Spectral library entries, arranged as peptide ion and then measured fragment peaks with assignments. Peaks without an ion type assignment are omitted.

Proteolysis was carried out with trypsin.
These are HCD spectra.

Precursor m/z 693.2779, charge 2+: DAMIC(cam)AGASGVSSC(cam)
104.053 17 imm. M
133.043 15 imm. C(cam)
159.076 5 a2
179.048 100 y1
187.071 8 b2
232.075 3 internal-C(cam)A
266.080 53 y2
273.121 3 internal-GASG
274.123 4 internal-IC(cam)
289.096 5 internal-C(cam)AG
318.112 42 b3
331.160 3 internal-SGVS
353.112 29 y3
360.134 5 internal-C(cam)AGA
431.195 9 b4
509.199 4 y5
596.234 10 y6
662.264 6 b6
719.284 4 b7
724.286 6 y8
790.315 6 b8
916.370 5 b10-H2O
955.359 4 y10
Confidence: 0.99